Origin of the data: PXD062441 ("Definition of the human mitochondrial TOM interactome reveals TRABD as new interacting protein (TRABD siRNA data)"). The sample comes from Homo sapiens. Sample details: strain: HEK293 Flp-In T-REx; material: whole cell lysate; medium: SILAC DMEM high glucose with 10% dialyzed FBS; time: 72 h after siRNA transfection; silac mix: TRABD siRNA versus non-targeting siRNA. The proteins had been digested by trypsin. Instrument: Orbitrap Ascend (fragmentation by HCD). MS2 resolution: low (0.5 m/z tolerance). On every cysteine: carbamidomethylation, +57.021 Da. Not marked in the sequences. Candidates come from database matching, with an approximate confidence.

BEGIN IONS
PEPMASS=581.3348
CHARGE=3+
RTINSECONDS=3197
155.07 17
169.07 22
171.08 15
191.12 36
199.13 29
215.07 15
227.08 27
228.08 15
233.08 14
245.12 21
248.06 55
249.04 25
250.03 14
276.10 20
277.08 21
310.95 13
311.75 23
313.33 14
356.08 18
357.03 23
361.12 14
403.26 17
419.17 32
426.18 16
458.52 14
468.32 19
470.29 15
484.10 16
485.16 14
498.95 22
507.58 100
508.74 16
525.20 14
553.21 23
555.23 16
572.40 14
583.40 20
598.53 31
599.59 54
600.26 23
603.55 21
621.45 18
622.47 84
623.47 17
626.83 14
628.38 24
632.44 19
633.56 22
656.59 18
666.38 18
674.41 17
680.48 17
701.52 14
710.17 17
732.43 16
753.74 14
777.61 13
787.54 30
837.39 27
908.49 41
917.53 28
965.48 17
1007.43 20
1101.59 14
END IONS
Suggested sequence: K[Label:13C(6)15N(2)]EQTADGVAVIPVLQR[Label:13C(6)15N(4)]
Estimated confidence: 99%
Error: -1.6 ppm; Cleavages seen: 7 of 15; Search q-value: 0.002; Protein's organism: Homo sapiens; Measured neutral mass: 1740.983 Da
Marked peaks:
y2+: 313.33
y3+: 426.18
y4+: 525.20
y5+: 622.47
y5++: 311.75
b8+: 837.39
b8++: 419.17
b9+: 908.49
b10+: 1007.43
b4++ or b2-H2O+: 248.06
y5+ 13C: 623.47